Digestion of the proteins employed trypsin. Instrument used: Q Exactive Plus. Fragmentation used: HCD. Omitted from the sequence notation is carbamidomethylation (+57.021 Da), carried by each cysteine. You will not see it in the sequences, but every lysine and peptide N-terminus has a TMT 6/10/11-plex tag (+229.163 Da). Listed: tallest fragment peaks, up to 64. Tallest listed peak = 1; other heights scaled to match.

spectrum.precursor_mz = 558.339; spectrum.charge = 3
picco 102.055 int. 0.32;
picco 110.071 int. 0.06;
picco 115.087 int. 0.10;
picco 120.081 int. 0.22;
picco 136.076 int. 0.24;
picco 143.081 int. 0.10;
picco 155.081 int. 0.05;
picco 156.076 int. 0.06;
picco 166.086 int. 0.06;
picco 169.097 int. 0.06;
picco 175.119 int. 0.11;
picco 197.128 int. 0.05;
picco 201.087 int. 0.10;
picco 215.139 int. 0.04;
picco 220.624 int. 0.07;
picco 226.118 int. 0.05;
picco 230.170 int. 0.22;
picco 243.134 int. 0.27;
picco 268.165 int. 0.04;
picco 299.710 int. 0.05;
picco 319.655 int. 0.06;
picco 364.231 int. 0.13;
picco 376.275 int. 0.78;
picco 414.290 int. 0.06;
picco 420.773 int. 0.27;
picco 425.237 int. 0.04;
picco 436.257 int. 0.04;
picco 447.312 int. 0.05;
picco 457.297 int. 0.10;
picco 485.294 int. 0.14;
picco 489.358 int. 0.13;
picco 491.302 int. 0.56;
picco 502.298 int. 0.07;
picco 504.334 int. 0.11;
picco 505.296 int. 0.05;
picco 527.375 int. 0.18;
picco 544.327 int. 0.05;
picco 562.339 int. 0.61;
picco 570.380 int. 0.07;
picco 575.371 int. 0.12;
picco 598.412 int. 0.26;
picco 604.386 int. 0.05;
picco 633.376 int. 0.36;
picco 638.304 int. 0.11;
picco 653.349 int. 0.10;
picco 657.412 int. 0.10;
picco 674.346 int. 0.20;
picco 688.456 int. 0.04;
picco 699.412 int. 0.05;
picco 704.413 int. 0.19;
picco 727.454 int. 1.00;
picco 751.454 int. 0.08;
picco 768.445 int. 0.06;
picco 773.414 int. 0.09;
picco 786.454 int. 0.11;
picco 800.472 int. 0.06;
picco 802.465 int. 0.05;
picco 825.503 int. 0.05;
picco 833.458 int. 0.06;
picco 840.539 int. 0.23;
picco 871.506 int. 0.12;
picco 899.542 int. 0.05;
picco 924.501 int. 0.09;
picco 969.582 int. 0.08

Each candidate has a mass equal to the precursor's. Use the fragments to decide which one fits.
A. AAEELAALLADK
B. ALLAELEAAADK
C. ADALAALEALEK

The answer is B. Matching b and y ions: 3 for A, 12 for B and 1 for C.

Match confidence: 0.90
Peak identities:
102.055 Imm-E
115.087 internal-AA-CO
143.081 internal-AA
201.087 internal-AE
215.139 internal-EL-CO
230.170 whole tag
243.134 internal-EL
376.275 y1
414.290 b2
491.302 y2
527.375 b3
544.327 y3-H2O
562.339 y3
598.412 b4
633.376 y4
704.413 y5
727.454 b5
833.458 y6
840.539 b6
969.582 b7